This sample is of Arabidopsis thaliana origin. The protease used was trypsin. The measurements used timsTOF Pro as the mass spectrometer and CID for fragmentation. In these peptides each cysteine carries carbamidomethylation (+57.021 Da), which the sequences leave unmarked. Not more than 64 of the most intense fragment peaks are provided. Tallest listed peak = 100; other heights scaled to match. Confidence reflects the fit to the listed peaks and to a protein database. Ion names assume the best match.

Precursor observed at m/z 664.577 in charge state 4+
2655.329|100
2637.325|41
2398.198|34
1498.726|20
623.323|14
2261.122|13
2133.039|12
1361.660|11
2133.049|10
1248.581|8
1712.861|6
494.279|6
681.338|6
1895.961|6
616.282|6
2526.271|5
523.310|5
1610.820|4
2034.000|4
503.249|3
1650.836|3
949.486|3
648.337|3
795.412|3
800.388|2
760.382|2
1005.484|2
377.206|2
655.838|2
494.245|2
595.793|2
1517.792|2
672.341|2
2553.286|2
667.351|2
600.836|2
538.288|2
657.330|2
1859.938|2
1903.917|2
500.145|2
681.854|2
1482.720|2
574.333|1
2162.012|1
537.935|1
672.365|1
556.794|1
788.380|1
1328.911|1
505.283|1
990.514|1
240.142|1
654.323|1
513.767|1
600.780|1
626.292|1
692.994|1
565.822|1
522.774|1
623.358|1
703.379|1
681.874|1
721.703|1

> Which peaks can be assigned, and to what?
  240.14 b2-H2O
  377.21 b3-H2O
  494.25 y9-H2O++
  494.28 y4
  503.25 y9++
  505.28 b4-H2O
  513.77 b9-H2O++
  522.77 b9++
  523.31 b4
  537.94 y14+++
  616.28 y11-NH3++
  623.32 y5
  667.35 b6
  672.34 y12-H2O++
  681.34 y12++
  760.38 y6
  800.39 y7-NH3
  1005.48 y9
  1248.58 y11
  1361.66 y12
  1498.73 y13
  1517.79 b13-H2O
  1650.84 b14
  1712.86 y15
  1895.96 b17
  2133.04 y19
  2162.01 b19
  2261.12 y20
  2398.20 y21
  2526.27 y22
  2655.33 p

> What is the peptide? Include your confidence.
EKHKGSFETIHIQDSTGHEFATR (0.99)

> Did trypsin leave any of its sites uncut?
Cleavage did not occur after K2 and K4; the total is 2.